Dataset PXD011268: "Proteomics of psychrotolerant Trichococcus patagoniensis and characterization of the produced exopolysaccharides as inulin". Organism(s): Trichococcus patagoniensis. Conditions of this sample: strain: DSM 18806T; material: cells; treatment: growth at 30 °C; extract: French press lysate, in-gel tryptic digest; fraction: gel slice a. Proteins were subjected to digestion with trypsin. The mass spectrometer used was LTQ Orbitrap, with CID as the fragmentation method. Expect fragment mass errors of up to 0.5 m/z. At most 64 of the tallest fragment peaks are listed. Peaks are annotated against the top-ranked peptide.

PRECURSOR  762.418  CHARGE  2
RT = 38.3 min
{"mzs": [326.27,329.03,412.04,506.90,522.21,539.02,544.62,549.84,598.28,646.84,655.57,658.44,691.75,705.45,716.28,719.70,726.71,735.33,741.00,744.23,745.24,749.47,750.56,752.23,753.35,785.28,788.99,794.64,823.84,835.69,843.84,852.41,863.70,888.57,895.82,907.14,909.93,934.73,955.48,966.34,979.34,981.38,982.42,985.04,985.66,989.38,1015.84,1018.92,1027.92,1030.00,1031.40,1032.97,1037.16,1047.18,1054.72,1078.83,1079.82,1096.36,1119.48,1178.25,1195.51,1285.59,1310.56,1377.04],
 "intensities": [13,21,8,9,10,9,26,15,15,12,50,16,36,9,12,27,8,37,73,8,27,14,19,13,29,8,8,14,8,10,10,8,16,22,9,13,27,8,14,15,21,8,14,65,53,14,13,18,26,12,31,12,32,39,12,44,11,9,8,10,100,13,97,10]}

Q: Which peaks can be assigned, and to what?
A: b3 at 329.03; b5-17 at 522.21; b5 at 539.02; y10^2 at 549.84; y11^2 at 598.28; y12^2 at 655.57; y6 at 658.44; y13^2 at 705.45; b7 at 735.33; precursor-18^2 at 753.35; y8 at 888.57; b9 at 979.34; y9 at 985.66; y11 at 1195.51; y12 at 1310.56

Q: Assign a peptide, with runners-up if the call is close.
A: NVDPLPVMIAQAQK
Confidence: near certain, 99%

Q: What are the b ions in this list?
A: b3, b5, b7 and b9.

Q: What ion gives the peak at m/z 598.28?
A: m/z 598.28 corresponds to y11^2, i.e. the last 11 residues (PLPVMIAQAQK), charge 2+.

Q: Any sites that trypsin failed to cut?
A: No, none.